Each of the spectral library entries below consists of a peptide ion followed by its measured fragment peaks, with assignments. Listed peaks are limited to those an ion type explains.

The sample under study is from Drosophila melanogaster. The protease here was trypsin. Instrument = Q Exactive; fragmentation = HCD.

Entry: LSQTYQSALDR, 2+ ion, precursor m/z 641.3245
(101.071, 100%) = imm. Q
(136.076, 54%) = imm. Y
(173.128, 29%) = a(2)
(175.119, 74%) = y(1)
(183.113, 20%) = b(2)-H2O
(201.123, 25%) = b(2)
(212.103, 16%) = internal QT-H2O
(216.098, 24%) = internal SQ
(230.113, 14%) = internal QT
(273.118, 9%) = y(2)-NH3
(290.145, 13%) = y(2)
(299.135, 12%) = internal SQT-H2O
(311.172, 17%) = b(3)-H2O
(317.145, 12%) = internal SQT
(403.230, 17%) = y(3)
(412.220, 12%) = b(4)-H2O
(474.268, 23%) = y(4)
(532.261, 30%) = y(9)-H2O^2+
(561.299, 67%) = y(5)
(671.348, 9%) = y(6)-H2O
(672.333, 23%) = y(6)-NH3
(689.357, 60%) = y(6)
(852.420, 83%) = y(7)
(953.468, 87%) = y(8)
(1064.503, 14%) = y(9)-NH3
(1081.525, 17%) = y(9)
(1168.560, 19%) = y(10)
Est. probability: 99%

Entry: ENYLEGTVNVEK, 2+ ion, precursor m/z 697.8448
(102.055, 19%) = a(1)
(129.102, 32%) = y(1)-H2O
(130.086, 15%) = y(1)-NH3
(136.076, 100%) = imm. Y
(147.113, 21%) = y(1)
(173.128, 12%) = internal TV-CO
(186.123, 6%) = internal VN-CO
(187.071, 5%) = internal EG
(201.123, 11%) = internal TV
(214.118, 11%) = internal VN
(215.139, 8%) = internal LE-CO
(216.097, 9%) = a(2)
(226.082, 34%) = b(2)-H2O
(227.066, 6%) = b(2)-NH3
(243.134, 10%) = internal LE
(244.092, 62%) = b(2)
(249.159, 17%) = internal YL-CO
(258.144, 14%) = y(2)-H2O
(276.154, 15%) = y(2)
(277.154, 7%) = internal YL
(343.162, 5%) = internal NVE
(375.223, 9%) = y(3)
(389.145, 29%) = b(3)-H2O
(407.155, 22%) = b(3)
(472.238, 6%) = y(4)-NH3
(489.267, 21%) = y(4)
(502.229, 6%) = b(4)-H2O
(588.333, 8%) = y(5)
(689.390, 6%) = y(6)
(746.404, 35%) = y(7)
(857.439, 10%) = y(8)-H2O
(875.448, 33%) = y(8)
(988.531, 15%) = y(9)
(1151.588, 6%) = y(10)
Est. probability: 99%